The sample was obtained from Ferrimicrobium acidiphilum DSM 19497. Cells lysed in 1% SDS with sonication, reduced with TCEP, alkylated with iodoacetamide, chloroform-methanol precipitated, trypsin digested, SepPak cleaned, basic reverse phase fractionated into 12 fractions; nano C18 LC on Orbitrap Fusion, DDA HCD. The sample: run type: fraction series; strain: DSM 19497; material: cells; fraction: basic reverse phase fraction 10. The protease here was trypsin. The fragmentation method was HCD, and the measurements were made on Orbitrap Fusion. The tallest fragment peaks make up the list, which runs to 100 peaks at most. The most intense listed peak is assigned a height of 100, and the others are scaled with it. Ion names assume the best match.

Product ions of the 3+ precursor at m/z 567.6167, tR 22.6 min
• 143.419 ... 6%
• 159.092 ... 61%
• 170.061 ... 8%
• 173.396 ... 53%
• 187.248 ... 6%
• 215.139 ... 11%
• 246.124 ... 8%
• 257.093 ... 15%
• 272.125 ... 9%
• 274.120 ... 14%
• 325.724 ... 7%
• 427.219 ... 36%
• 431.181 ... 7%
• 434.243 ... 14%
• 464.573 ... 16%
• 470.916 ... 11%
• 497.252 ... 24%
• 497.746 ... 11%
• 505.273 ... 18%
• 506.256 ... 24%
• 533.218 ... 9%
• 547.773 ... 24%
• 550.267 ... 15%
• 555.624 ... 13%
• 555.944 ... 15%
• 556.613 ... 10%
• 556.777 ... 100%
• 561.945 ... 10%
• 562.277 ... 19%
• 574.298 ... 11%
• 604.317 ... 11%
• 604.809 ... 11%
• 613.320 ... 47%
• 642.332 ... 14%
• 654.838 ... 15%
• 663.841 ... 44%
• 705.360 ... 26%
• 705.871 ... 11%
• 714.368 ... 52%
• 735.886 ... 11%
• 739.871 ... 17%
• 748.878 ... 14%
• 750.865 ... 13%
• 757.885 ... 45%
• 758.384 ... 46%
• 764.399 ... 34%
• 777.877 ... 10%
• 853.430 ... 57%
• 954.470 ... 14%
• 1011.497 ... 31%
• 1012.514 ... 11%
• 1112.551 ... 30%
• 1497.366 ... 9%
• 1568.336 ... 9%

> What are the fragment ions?
y4 434.243, y5 +A 505.273, y6 +H 642.332, y8 +PN 853.430, y8²⁺ 427.219, y9 +T 954.470, y10 +G 1011.497, y10²⁺ 506.256, y11 +T 1112.551, y11²⁺ 556.777, y12²⁺ +L 613.320, y13²⁺ +T 663.841, y14²⁺ +T 714.368, y15²⁺ +S 757.885, b2 +WS 274.120, y10-H2O²⁺ 497.252, y10-NH3²⁺ 497.746, y11-H2O²⁺ 547.773, y12-H2O²⁺ 604.317, y12-NH3²⁺ 604.809, y13-H2O²⁺ 654.838, y14-H2O²⁺ 705.360, y15-H2O²⁺ 748.878, a2 246.124, precursor-NH3³⁺ 561.945, int. TL 215.139, immonium W 159.092, precursor-NH3³⁺+i 562.277, y15²⁺+i 758.384

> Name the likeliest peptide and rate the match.
WSTTLTGTPNHAGTTR (almost certain)

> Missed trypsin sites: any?
None were missed.

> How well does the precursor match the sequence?
m/z (calc) = 567.6165; error = +0.3 ppm.

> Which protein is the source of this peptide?
N-carbamoyl-L-amino acid hydrolase (amaB, A0A0D8FXD8), residues 218 to 233.